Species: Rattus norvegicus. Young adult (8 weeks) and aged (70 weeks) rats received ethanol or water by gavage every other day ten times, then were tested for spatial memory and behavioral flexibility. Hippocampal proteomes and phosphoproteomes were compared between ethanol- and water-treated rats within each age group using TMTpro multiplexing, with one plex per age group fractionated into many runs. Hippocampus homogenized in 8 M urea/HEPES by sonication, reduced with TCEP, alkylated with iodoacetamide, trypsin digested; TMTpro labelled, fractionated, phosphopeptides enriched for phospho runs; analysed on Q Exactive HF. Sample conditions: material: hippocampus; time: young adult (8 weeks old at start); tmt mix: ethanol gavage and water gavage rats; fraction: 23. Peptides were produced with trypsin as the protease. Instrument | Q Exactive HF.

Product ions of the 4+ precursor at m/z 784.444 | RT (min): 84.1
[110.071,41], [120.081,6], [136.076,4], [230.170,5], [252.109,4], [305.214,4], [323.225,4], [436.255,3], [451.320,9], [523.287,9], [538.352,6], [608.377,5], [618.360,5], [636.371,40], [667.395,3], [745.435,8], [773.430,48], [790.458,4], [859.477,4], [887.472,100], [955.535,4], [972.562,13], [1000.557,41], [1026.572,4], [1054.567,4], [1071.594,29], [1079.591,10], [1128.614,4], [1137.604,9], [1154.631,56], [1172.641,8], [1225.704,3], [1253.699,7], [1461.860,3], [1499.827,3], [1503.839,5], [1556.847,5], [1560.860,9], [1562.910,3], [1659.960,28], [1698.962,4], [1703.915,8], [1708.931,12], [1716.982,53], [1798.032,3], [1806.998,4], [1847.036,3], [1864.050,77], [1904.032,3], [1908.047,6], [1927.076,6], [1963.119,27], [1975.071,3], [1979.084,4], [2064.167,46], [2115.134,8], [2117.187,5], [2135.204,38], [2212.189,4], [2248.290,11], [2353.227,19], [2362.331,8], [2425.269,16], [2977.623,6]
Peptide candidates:
  [TMTpro]-MSLHNLATVFGPTLLRPSEVESK[TMTpro] [0.99]
Molecular formula: C128[13C]14H234N32[15N]4O40S; Explained intensity: 82%; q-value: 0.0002; From protein: Active breakpoint cluster region-related protein (Abr, A0A0G2JTR4); Protein positions: 791-813; Observed mass: 3133.747 Da; Order not shown by the fragments: L14-R16, P17-V20
Peak labels: 887.47 b5 | 1864.05 y14 | 1154.63 b8-H2O | 1716.98 y13 | 773.43 b4 | 2064.17 y16 | 1000.56 b6 | 110.07 immonium H | 636.37 b3 | 2135.20 y17 | 1071.59 b7 | 1659.96 y12 | 1963.12 y15 | 972.56 a6 | 2248.29 y18 | 1079.59 y7 | 523.29 b2 | 451.32 y1 | 2362.33 y19 | 745.44 a4 | 1172.64 b8 | 1253.70 b9-H2O | 120.08 immonium F | 538.35 y2 | 608.38 a3 | 2117.19 y17-H2O | 859.48 a5 | 1698.96 y13-H2O | 1054.57 b7-NH3 | 252.11 internal HN | 305.21 whole tag | 1562.91 y11 | 1461.86 y10 | 1847.04 y14-NH3 | 436.26 b1 | 667.40 y3